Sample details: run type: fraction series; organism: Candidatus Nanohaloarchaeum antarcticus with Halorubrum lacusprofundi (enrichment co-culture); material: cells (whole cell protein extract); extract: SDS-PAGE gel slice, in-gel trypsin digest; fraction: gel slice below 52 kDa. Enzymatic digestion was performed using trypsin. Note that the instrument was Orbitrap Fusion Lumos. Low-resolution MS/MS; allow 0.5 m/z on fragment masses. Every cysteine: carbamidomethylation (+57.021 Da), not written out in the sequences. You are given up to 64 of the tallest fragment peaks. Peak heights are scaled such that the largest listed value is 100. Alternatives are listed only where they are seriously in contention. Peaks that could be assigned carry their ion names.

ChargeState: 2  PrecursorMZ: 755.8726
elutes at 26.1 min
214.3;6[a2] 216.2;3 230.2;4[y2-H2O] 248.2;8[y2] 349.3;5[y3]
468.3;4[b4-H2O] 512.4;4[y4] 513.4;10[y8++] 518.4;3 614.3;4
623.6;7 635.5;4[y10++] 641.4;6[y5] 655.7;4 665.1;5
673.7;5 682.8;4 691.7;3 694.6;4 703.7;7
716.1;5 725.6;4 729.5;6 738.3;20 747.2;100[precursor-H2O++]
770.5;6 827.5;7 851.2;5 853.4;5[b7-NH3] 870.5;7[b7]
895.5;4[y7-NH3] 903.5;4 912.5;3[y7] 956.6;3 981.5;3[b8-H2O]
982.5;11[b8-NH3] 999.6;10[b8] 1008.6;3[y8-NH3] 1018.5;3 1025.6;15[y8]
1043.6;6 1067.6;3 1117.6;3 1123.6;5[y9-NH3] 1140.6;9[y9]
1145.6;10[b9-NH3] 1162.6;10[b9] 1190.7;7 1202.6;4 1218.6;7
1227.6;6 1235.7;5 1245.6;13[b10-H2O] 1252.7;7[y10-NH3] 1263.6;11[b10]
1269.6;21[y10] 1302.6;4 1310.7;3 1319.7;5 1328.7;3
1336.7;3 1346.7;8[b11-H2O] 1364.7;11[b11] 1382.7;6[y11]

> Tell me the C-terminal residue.
Lysine [K].

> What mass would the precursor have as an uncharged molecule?
The neutral mass is 1509.731 Da, from (m/z − 1.00728) × 2.

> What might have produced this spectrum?
QIEDLRDEYTTK
Match probability: 0.99

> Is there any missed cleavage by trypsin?
Cleavage was missed after R6, for a total of 1.

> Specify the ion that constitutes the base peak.
m/z 747.2 represents precursor-H2O++, namely the whole peptide after loss of water.

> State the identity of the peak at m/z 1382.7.
The ion observed at m/z 1382.7 is y11. It represents the last 11 residues (IEDLRDEYTTK), charge 1+.

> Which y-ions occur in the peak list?
y2, y3, y4, y5, y7, y8, y9, y10 and y11.